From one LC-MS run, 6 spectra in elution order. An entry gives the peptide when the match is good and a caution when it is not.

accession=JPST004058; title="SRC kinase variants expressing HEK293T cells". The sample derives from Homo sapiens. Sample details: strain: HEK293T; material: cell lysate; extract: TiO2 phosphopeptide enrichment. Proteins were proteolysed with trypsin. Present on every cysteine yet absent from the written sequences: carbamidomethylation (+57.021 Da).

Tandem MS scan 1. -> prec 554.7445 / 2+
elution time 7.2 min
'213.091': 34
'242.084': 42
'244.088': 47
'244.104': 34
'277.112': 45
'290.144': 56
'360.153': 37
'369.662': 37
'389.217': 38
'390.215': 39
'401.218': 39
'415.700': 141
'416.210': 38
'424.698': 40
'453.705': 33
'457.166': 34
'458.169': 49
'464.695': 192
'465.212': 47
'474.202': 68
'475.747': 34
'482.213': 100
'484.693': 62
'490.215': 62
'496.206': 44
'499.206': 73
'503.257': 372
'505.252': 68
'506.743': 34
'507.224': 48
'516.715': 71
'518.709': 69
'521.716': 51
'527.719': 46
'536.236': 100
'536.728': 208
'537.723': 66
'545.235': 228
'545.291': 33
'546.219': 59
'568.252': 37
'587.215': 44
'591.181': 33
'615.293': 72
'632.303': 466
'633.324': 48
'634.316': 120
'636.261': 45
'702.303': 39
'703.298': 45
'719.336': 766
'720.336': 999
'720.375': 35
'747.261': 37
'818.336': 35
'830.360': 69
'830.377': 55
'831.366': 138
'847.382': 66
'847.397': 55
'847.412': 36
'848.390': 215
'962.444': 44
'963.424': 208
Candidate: unknown

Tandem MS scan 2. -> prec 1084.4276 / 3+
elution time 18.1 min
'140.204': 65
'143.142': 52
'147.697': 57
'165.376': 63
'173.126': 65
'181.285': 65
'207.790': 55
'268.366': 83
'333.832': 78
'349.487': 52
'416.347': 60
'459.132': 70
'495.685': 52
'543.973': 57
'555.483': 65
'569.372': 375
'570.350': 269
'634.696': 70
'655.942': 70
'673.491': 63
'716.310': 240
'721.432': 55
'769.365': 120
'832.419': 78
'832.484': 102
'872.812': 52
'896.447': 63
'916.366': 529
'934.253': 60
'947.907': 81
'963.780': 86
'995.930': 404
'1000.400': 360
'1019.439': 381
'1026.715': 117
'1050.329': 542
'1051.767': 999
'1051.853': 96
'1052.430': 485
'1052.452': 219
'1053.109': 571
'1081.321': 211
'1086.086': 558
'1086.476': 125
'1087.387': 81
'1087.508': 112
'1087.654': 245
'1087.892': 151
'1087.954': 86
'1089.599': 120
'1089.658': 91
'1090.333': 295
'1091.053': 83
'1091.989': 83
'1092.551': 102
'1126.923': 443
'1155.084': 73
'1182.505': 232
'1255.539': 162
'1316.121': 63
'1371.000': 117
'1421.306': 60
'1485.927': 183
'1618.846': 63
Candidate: no confident match

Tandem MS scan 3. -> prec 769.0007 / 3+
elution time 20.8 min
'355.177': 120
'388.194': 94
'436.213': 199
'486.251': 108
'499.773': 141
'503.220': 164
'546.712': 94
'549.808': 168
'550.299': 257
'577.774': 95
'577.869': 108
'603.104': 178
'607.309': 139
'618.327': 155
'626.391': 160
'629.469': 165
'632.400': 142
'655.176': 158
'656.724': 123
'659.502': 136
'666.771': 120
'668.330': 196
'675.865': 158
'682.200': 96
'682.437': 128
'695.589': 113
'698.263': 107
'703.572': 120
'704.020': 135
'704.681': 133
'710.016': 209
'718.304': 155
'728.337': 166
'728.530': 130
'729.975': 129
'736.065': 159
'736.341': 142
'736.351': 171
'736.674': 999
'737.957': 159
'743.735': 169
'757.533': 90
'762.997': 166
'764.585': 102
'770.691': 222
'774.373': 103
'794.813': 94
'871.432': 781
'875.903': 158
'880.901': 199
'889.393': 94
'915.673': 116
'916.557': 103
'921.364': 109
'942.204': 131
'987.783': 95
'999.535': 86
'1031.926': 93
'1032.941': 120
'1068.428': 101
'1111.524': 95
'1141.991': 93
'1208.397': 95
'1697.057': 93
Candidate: SRSGS(ph)S(ph)QELDVKPSASPQER
Estimated confidence: moderate, 65%
Competing matches: SRS(ph)GSS(ph)QELDVKPSASPQER (very weak, 5%); S(ph)RSGSS(ph)QELDVKPSASPQER (very weak, 5%); other (very weak, 25%)
Positional isomers that this scan does not fully resolve.
Labelled peaks (top candidate):
y(8)	871.432
y(8) 2+	436.213
y(10) 2+	549.808
precursor-H2O 3+	762.997
y(15) 2+	875.903
precursor-H3PO4 3+	736.341
y(11) 2+	607.309
y(7)	774.373
b(4)	388.194
y(9)	999.535

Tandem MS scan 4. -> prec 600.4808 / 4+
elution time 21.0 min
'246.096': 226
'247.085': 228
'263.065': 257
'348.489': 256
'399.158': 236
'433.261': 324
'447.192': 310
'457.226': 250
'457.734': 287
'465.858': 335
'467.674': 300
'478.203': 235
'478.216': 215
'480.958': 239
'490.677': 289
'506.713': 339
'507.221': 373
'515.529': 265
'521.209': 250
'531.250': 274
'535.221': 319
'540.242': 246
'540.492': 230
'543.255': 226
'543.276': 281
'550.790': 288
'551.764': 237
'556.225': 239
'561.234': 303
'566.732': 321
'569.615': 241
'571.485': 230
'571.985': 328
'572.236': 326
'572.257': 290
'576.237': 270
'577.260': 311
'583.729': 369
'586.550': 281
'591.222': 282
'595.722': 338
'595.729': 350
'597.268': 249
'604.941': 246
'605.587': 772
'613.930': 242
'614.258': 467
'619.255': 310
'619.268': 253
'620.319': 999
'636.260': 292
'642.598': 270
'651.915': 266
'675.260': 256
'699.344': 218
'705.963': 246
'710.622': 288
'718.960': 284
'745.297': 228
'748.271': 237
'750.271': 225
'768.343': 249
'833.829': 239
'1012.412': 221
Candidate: unassigned

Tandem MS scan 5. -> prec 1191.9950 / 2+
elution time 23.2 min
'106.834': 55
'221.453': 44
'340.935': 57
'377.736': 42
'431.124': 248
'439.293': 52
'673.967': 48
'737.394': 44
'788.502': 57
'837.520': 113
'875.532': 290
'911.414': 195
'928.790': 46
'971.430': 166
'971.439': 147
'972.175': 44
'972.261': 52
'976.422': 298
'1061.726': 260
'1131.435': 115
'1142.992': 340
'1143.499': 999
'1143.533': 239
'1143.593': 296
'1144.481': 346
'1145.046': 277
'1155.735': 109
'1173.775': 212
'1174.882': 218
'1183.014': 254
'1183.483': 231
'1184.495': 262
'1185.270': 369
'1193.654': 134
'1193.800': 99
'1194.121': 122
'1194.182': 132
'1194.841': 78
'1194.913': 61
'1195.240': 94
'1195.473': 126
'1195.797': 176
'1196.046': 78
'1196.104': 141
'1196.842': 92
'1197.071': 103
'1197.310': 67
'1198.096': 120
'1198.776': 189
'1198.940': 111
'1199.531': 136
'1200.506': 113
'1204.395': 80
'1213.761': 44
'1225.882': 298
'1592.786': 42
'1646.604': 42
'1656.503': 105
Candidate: no reliable match

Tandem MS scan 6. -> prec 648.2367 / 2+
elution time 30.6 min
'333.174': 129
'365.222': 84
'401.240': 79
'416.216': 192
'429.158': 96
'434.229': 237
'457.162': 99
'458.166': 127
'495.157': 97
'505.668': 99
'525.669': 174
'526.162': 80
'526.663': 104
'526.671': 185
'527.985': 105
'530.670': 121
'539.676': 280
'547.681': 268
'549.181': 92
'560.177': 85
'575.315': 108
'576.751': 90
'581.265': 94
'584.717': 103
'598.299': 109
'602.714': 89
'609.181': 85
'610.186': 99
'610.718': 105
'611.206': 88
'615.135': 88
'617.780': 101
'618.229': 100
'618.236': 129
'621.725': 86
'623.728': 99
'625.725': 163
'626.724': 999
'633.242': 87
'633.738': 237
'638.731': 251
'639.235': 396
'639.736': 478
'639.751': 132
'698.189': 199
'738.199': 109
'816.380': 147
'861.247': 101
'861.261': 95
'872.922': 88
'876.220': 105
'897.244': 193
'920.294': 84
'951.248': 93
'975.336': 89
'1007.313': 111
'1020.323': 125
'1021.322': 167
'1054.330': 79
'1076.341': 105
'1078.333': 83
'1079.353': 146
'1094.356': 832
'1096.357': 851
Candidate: not identified